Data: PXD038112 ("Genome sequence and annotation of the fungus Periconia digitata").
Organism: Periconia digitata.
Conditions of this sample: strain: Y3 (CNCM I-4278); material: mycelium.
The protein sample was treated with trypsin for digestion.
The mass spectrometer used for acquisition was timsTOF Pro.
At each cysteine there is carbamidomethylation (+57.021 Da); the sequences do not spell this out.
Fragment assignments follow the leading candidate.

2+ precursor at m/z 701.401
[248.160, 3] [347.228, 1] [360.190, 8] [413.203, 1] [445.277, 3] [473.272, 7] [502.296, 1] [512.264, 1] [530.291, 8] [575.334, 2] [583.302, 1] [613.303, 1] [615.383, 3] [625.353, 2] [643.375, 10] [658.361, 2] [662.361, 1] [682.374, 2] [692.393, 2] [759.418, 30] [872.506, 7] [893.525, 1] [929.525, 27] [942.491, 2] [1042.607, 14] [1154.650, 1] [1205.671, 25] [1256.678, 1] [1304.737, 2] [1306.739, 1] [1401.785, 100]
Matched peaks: y2 at 248.160 | y3 at 347.228 | b3 at 360.190 | int(LPSD) at 413.203 | a4 at 445.277 | b4 at 473.272 | a5 at 502.296 | b5 at 530.291 | y5 at 575.334 | a6 at 615.383 | b6 at 643.375 | y6 at 662.361 | prec-H2O++ at 692.393 | y7 at 759.418 | y8 at 872.506 | y9 at 929.525 | b9 at 942.491 | y10 at 1042.607 | b11 at 1154.650 | y11 at 1205.671 | y12 at 1304.737 | prec at 1401.785
Sequence: PVYIGLPSDLVTK
Estimated probability: 0.99
Runners-up: -
Share of listed intensity explained: 95% | Bonds covered: 11 of 12 | Organism: Periconia digitata | Neutral mass: 1400.787 Da